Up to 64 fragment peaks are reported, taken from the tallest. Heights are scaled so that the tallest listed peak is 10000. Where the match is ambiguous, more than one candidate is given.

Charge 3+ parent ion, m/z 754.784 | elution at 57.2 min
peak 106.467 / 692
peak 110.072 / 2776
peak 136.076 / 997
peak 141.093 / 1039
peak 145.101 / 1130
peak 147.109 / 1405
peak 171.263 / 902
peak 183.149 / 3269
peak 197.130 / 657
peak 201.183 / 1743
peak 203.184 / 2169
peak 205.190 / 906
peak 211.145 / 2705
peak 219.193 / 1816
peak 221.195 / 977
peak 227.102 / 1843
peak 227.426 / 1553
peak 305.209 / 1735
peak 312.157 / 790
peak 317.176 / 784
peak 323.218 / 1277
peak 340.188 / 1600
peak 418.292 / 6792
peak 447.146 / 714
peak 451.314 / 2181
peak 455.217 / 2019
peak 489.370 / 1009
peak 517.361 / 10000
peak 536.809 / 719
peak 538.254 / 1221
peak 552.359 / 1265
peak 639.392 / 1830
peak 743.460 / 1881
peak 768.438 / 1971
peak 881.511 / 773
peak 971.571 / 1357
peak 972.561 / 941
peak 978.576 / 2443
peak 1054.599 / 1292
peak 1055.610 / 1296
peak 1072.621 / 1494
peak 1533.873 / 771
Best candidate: [iTRAQ8plex]-LVPELDTIVPLESTK[iTRAQ8plex]
Assignment confidence: 0.99
Formula: C89[13C]14H176N22[15N]2O31
Backbone bonds with an ion: 11 of 14
Neutral mass: 2261.330 Da
Stretches of unproven order: P3-E4, L5-D6, I8-V9
Assignments: 451.314 (y1 +K[iTRAQ8plex]) | 552.359 (y2 +T) | 639.392 (y3 +S) | 768.438 (y4 +E) | 881.511 (y5 +L) | 978.576 (y6 +P) | 418.292 (b1 +[iTRAQ8plex]-L) | 517.361 (b2 +V) | 743.460 (b4 +PE) | 971.571 (b6 +LD) | 1072.621 (b7 +T) | 1054.599 (b7-H2O) | 489.370 (a2) | 227.102 (int(PE)) | 305.209 (tag ion) | 1055.610 (b7-H2O 13C)

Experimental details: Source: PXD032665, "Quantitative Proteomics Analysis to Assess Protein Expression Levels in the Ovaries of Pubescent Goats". This sample is of Capra hircus origin. Experimental condition: strain: Anhui white goat; material: ovary; itraq mix: prepubertal and pubertal ovaries. Digestion was done with trypsin. The instrument was Q Exactive HF.